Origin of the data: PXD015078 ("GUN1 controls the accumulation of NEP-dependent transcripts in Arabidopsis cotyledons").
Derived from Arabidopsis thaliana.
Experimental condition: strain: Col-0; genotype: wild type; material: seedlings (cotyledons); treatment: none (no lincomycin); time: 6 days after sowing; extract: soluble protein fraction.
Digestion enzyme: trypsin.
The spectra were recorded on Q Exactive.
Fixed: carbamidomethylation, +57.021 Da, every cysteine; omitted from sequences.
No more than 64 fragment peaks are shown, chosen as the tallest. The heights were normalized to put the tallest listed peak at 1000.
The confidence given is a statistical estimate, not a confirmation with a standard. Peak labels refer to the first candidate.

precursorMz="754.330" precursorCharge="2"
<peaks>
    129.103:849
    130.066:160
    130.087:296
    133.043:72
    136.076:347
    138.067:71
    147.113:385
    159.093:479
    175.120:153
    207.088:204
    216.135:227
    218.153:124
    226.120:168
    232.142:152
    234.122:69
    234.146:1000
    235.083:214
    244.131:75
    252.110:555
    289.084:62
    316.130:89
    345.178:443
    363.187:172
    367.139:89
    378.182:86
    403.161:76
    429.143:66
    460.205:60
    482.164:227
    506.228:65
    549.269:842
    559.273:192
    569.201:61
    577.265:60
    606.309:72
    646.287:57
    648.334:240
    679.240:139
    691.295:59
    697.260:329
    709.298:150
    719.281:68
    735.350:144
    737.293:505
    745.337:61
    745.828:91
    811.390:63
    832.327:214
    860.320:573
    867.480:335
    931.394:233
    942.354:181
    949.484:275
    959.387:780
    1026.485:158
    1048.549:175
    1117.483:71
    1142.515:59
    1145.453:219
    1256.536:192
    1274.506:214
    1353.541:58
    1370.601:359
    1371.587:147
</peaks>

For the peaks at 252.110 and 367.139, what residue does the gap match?
Gap: 115.029 | Match: aspartate (D) | Residue mass: 115.027

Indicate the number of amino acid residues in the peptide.
Number of residues: 12.

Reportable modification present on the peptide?
No.

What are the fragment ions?
129.103 = y1-H2O | 130.087 = y1-NH3 | 136.076 = Y immonium | 147.113 = y1 | 159.093 = W immonium | 216.135 = y2-H2O | 234.146 = y2 | 235.083 = b2-NH3 | 252.110 = b2 | 316.130 = internal WE | 345.178 = y3-H2O | 363.187 = y3 | 367.139 = b3 | 403.161 = internal WES | 482.164 = b4 | 549.269 = y4 | 569.201 = b5 | 648.334 = y5 | 679.240 = b6-H2O | 697.260 = b6 | 811.390 = y6 | 832.327 = a7 | 860.320 = b7 | 931.394 = a8 | 942.354 = b8-NH3 | 959.387 = b8 | 1026.485 = y8 | 1145.453 = b9 | 1256.536 = y10 | 1274.506 = b10 | 1353.541 = y11-NH3 | 1370.601 = y11

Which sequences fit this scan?
HNDDSQYVWESK [near certain, 99%]

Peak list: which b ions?
b2, b3, b4, b5, b6, b7, b8, b9 and b10.

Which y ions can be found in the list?
y1, y2, y3, y4, y5, y6, y8, y10 and y11.